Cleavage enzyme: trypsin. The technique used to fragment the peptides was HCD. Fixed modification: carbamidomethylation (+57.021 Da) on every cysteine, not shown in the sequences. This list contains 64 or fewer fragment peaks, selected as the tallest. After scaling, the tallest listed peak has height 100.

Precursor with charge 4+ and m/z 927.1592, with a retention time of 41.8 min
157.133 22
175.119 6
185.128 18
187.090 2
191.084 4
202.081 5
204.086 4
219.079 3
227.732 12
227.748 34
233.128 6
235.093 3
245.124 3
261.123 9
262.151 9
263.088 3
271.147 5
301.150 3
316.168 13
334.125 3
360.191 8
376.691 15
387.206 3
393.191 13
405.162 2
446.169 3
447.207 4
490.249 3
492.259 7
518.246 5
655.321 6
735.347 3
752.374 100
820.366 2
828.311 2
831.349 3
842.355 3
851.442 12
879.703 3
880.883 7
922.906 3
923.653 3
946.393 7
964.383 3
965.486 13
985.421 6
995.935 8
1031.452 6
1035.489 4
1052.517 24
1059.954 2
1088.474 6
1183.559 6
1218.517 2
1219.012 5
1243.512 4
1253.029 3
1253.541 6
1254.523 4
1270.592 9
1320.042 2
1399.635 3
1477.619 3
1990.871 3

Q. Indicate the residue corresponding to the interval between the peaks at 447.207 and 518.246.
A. Peak-to-peak difference 71.039; matches alanine (A), residue mass 71.037.

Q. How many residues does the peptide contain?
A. The peptide has 34 residues.

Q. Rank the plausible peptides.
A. AIMMASQSLMCGHQDVMVAGGMESMSNVPYVMSR
Est. probability: 99%

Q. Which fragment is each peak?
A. y(6) at 752.374, y(9) at 1052.517, a(2) at 157.133, b(2) at 185.128, y(6)(2+) at 376.691, y(3) at 393.191, b(3) at 316.168, y(8) at 965.486, y(7) at 851.442, int. PY at 261.123, y(11) at 1270.592, y(2) at 262.151, b(18)(2+) at 995.935, int. VPY at 360.191, y(4) at 492.259, b(16)(2+) at 880.883, b(17)(2+) at 946.393, y(5) at 655.321, y(10) at 1183.559, int. PY-CO at 233.128, b(21)(2+) at 1088.474, b(19)(2+) at 1031.452, b(24)-H2O(2+) isotope at 1253.541, y(1) at 175.119, int. SN at 202.081, b(23)(2+) isotope at 1219.012, b(5) at 518.246, y(9)-NH3 at 1035.489, b(4) at 447.207, int. SM-CO at 191.084, precursor-NH3(4+) at 922.906, y(12) at 1399.635, int. MMA at 334.125, int. MM at 263.088, b(15)(2+) at 831.349, b(28)(2+) at 1477.619, int. MM-CO at 235.093, int. SNV at 301.150, a(5) at 490.249, b(24)-H2O(2+) at 1253.029, y(6)-NH3 at 735.347, int. SM at 219.079, y(2)-NH3 at 245.124, b(18) at 1990.871, b(8) at 820.366, b(23)(2+) at 1218.517, int. LMC at 405.162

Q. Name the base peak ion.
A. That's y(6) at m/z 752.374, in other words the last 6 residues (PYVMSR), charge 1+.

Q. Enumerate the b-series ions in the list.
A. b2, b3, b4, b5, b8, b15, b16, b17, b18, b19, b21, b23 and b28.